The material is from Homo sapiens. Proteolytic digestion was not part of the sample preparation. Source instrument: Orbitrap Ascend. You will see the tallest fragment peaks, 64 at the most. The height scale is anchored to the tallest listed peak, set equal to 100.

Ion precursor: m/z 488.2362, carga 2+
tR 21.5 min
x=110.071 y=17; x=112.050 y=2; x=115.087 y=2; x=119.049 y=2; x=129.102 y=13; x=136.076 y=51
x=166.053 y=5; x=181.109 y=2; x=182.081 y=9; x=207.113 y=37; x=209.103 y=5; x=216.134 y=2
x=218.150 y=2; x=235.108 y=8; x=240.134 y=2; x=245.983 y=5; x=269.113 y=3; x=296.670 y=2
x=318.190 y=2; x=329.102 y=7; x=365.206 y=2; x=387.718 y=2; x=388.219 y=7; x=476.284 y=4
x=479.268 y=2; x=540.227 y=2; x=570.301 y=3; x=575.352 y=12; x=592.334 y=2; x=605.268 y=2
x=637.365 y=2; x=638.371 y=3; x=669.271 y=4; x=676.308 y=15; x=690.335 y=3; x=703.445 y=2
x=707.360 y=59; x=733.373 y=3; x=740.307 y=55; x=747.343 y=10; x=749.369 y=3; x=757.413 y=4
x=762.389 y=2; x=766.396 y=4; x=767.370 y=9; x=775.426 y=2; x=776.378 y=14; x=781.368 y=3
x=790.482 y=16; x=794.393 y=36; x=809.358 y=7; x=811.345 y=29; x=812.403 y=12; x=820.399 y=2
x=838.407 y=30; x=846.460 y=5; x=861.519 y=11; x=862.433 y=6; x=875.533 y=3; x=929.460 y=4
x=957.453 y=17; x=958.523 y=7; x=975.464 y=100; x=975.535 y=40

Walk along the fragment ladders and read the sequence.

Since the precursor at m/z 488.2362 has charge 2+, its neutral mass is 974.458 Da.

y series | from C-terminus | start H2O + H+ (19.018):
y1 182.081: +163.063 = Y
y2 269.113: +87.032 = S
y? 767.370: +498.257 = a gap (residues unknown)
y? 838.407: +71.037 = A
What is left from the last y ion to MH+: 137.06 = H

For the b series, read from the N-terminus and start from a proton (1.007):
b2 209.103: +208.096 = a gap that fits A + H (order open)
b3 365.206: +156.103 = R
b5 592.334: +227.128 = a gap that fits A + R, or L/I + N, or Q + V (order open)
b6 707.360: +115.026 = D
b7 794.393: +87.033 = S
What is left from the last b ion to MH+ less water: 163.06 = Y

Reading, N- to C-terminus: HAR[227.128 Da]DSY (unresolved stretches are given as masses).

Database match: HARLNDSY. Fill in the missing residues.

227.128 = LN (calculated 227.127)
The peptide's calculated mass is 974.457 Da.

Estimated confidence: confident
Peak identities:
mz,ion
110.071,Imm-H
136.076,Imm-Y
181.109,a2
182.081,y1
209.103,b2
269.113,y2
296.670,b5²⁺
365.206,b3
592.334,b5
690.335,b6-NH3
707.360,b6
766.396,a7
767.370,y6
776.378,b7-H2O
794.393,b7
820.399,y7-H2O
838.407,y7
975.464,parent